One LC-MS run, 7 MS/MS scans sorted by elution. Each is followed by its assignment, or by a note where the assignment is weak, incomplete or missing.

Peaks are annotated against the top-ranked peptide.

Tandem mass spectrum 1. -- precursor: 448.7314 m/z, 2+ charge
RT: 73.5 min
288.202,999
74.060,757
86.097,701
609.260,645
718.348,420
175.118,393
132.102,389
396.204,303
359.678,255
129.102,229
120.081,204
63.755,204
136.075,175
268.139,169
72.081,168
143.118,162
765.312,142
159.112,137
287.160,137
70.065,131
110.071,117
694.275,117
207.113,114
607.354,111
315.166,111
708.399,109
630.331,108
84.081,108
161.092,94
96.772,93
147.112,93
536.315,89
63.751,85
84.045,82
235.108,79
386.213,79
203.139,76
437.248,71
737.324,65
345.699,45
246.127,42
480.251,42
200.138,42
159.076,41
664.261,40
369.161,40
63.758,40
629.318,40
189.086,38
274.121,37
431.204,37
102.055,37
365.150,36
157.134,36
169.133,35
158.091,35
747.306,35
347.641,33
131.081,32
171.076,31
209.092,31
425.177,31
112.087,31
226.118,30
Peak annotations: y1 +R 175.118; y2 +I 288.202; y5 +PED 629.318; y5++ 315.166; b2 +[Gln->pyro-Glu]-QR 268.139; b5 +PED 609.260; y1-NH3 158.091; a1 84.045; P immonium 70.065; L/I immonium 86.097; E immonium 102.055; R-NH3 immonium 112.087
Sequence: [Gln->pyro-Glu]-QRPEDIR
Confidence: favoured, 80%
Runners-up: none of these, outside chance, 20%

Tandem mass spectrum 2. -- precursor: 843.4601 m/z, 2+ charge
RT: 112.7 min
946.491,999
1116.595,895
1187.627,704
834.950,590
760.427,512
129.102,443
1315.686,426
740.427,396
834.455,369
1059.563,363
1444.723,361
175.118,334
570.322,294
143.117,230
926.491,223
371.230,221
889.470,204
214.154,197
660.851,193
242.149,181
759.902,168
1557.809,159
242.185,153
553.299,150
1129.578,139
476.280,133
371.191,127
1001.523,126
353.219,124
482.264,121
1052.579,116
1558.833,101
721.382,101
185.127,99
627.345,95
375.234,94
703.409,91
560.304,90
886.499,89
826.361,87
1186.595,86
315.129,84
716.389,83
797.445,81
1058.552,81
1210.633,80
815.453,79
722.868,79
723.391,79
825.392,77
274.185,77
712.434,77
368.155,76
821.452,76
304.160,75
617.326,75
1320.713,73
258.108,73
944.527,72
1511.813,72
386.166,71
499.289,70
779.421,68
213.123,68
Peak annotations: y1 +R 175.118; y2 +V 274.185; y3 +T 375.234; y4 +T 476.280; y7 +GGI 703.409; y8 +G 760.427; y9 +E 889.470; y10 +G 946.491; y11 +L 1059.563; y12 +G 1116.595; y13 +A 1187.627; y14 +Q 1315.686; y15 +E 1444.723; y15++ 722.868; y16 +L 1557.809; y16++ 779.421; b2 +KL 242.185; b3 +E 371.230; b4 +Q 499.289; b5 +A 570.322; b6 +G 627.345; b7 +L 740.427; b8 +G 797.445; b9 +E 926.491; b13 1210.633; b16 +TTV 1511.813; b3-H2O 353.219; b4-NH3 482.264; b5-NH3 553.299; b7-NH3 723.391; a7 712.434; prec-H2O++ 834.455; prec-NH3++ 834.950; int AGL 242.149; int EQ 258.108; int LEQ 371.191; int EQAG 386.166
Sequence: KLEQAGLGEGGGITTVR
Confidence: secure, 99%
Runners-up: none
Bonds covered: 14 of 16

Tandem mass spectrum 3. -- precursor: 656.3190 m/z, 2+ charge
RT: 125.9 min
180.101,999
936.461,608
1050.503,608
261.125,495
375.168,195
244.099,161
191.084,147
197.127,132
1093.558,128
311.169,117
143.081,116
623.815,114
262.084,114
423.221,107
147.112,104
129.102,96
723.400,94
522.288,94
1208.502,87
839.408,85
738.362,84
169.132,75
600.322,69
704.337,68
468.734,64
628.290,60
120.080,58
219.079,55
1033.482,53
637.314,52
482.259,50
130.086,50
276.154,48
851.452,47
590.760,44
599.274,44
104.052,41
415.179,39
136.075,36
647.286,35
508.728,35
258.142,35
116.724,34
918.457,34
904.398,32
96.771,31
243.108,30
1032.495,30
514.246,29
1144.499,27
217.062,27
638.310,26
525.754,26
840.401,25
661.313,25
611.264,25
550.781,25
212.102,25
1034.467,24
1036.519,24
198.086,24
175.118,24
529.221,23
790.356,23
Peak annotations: y1 +K 147.112; y2 +E 276.154; y3 +F 423.221; y4 +V 522.288; y5 +D 637.314; y6 +T 738.362; y7 +T 839.408; y8 +P 936.461; y8++ 468.734; y9 +N 1050.503; y9++ 525.754; y10++ +M[Oxidation] 599.274; b2 +LM[Oxidation] 261.125; b3 +N 375.168; y1-H2O 129.102; y1-NH3 130.086; y2-H2O 258.142; y8-H2O 918.457; y9-H2O 1032.495; y9-NH3 1033.482; y10-NH3++ 590.760; b2-CH4SO 197.127; b3-CH4SO 311.169; prec-CH4SO++ 623.815; int NP 212.102; int M[Oxidation]N 262.084; int PTTD 415.179; int PTTDV 514.246; int PTTDVF 661.313; M immonium 104.052; F immonium 120.080
Sequence: LM[Oxidation]NPTTDVFEK as its M+1 isotope
Confidence: probable, 90%
Runners-up: none
Bonds covered: 10 of 10

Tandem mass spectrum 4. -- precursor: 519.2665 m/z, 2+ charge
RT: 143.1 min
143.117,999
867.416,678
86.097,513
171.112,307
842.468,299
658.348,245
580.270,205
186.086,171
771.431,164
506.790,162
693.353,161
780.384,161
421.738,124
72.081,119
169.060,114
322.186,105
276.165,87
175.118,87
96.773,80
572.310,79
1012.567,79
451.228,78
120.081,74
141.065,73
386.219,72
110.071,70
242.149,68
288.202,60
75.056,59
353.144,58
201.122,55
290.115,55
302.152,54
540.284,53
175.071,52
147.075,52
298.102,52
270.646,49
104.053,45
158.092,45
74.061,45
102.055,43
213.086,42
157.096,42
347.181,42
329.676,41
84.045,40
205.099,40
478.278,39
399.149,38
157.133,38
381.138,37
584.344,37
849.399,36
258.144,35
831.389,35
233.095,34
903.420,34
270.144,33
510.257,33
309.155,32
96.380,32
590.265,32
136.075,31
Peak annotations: y1 +R 175.118; y2 +F 322.186; y3 +E 451.228; y4 +E 580.270; y5 +L 693.353; y5++ 347.181; y6 +S 780.384; y7 +S 867.416; b2 +GI 171.112; b3 +S 258.144; y1-NH3 158.092; y7-H2O 849.399; a2 143.117; prec-H2O++ 510.257; int SS-CO 147.075; int SS 175.071; int IS 201.122; E-H2O immonium 84.045; L/I immonium 86.097; E immonium 102.055; F immonium 120.081
Sequence: GISSLEEFR
Confidence: secure, 99%
Runners-up: none
Bonds covered: 7 of 8

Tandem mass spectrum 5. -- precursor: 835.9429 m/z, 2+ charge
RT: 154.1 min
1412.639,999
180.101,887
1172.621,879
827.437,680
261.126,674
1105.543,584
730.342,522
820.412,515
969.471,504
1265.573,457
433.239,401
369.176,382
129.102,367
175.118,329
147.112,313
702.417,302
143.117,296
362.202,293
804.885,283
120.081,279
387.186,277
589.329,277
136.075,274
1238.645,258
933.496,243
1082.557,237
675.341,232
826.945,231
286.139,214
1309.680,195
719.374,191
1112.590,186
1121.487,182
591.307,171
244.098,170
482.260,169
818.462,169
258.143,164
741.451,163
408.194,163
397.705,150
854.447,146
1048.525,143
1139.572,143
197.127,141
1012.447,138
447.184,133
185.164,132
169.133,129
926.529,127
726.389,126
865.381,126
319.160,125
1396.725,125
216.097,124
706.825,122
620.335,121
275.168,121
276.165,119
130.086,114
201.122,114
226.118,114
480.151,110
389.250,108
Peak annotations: y1 +K 147.112; y2 +Q 275.168; y3 +S 362.202; y4 +A 433.239; y6 +GV 589.329; y7 +I 702.417; b6 726.389; b7 +Q 854.447; b8 +D 969.471; b9 +I 1082.557; b10 +G 1139.572; b11 +V 1238.645; b12 +A 1309.680; b13 +S 1396.725; y1-H2O 129.102; y1-NH3 130.086; y2-NH3 258.143; prec-H2O++ 826.945; prec-NH3++ 827.437; int DIG 286.139
Sequence: NRDNLLQDIGVASQK
Confidence: secure, 98%
Runners-up: none
Bonds covered: 9 of 14

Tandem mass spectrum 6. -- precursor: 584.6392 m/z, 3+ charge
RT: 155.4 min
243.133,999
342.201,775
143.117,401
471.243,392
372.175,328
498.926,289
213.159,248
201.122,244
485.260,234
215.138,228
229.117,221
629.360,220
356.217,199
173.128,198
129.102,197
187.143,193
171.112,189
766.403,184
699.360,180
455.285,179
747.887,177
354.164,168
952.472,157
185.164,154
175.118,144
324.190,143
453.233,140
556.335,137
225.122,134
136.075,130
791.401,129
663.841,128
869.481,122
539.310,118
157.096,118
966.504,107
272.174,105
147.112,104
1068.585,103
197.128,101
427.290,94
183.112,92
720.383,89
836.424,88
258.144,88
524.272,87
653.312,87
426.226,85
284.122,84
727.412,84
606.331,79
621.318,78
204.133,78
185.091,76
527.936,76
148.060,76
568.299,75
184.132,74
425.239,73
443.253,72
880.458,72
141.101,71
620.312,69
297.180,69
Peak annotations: y1 +K 147.112; y2 +G 204.133; y7 629.360; y9 +NH 880.458; y12++ +FAL 606.331; y13++ +D 663.841; y14++ +A 699.360; y15++ +P 747.887; y15+++ 498.926; y16++ +S 791.401; y16+++ 527.936; b2 +GI 171.112; b3 +S 258.144; y1-H2O 129.102; a2 143.117
Sequence: GISPADFALNHPAGSLGK
Confidence: secure, 99%
Runners-up: none
Bonds covered: 9 of 17

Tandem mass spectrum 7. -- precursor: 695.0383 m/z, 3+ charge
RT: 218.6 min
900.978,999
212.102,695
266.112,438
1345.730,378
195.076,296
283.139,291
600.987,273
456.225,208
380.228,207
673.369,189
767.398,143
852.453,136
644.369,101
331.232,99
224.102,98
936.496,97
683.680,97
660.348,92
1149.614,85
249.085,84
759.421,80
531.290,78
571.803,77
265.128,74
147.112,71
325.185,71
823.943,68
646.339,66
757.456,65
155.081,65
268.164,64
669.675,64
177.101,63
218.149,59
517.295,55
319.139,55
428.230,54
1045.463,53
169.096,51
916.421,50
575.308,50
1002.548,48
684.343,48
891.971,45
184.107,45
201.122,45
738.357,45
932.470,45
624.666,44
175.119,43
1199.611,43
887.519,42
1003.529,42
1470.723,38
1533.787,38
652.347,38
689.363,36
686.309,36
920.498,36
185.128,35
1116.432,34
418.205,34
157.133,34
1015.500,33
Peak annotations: y1 +K 147.112; y2 +A 218.149; y3 +L 331.232; y5 +AD 517.295; y6 +E 646.339; y7 +L 759.421; y8 +K 887.519; y9 +D 1002.548; y10 +F 1149.614; y10++ 575.308; y12 +PV 1345.730; y12++ 673.369; y14 +GM 1533.787; y14++ 767.398; y15++ +L 823.943; y16++ +G 852.453; y17++ +P 900.978; y17+++ 600.987; y18++ +A 936.496; y18+++ 624.666; b2 +NP 212.102; b3 +A 283.139; b8 738.357; y2-NH3 201.122; y17-H2O++ 891.971; b2-NH3 195.076; b3-H2O 265.128; b3-NH3 266.112; a2 184.107; int PG 155.081; int LA-CO 157.133; int PA 169.096; int LA 185.128; int PGL 268.164; int PGLG 325.185; int PGLGM 456.225
Sequence: NPAPGLGMPVFDKLEADLAK
Confidence: probable, 90%
Runners-up: none
Bonds covered: 15 of 19

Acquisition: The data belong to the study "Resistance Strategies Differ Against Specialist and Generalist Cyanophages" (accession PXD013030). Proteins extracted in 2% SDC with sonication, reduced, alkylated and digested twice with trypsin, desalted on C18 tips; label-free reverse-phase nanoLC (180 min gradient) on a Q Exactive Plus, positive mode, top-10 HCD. The digest was prepared with trypsin. Tandem mass spectra were obtained by HCD.